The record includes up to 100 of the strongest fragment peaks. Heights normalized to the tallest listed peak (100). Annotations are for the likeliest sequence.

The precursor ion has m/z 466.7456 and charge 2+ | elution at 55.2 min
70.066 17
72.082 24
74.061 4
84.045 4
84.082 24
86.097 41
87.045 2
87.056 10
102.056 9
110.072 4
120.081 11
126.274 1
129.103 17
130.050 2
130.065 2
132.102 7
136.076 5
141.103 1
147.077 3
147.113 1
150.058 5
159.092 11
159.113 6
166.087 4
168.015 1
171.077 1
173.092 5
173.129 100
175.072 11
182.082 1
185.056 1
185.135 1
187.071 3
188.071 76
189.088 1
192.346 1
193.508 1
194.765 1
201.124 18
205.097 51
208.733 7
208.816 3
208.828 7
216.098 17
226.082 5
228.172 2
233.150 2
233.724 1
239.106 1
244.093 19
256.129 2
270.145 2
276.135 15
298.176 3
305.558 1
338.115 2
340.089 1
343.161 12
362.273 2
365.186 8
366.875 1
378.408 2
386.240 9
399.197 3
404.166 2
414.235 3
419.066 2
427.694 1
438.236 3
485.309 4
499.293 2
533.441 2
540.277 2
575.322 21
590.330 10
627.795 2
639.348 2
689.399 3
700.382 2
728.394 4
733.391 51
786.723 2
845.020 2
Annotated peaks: 72.082 -> immonium V, 84.045 -> immonium E-H2O, 84.082 -> immonium K-NH3, 87.056 -> a1+, 102.056 -> immonium E, 159.092 -> immonium W, 205.097 -> y1+, 216.098 -> a2+, 226.082 -> b2-H2O+, 244.093 -> b2+, 276.135 -> y2+, 343.161 -> b3+, 386.240 -> int KSVA, 540.277 -> b5-H2O+, 590.330 -> y5+, 639.348 -> b6-H2O+, 689.399 -> y6+, 728.394 -> b7+
Top candidate: NEVKSVAW, 0.85; other, 0.15
Modified residues: none
Formula: C42H65N11O13
Theoretical neutral mass: 931.4763 Da
Error: +0.3 ppm
Taxon: Homo sapiens

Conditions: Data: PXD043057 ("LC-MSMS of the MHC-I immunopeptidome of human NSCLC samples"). Derived from Homo sapiens. The sample: material: lung tumor tissue; clinical group: non-small cell lung carcinoma; extract: MHC class I immunoprecipitation (W6/32), eluted peptides. Peptides analyzed as is, no protease digest. Acquired on orbitrap.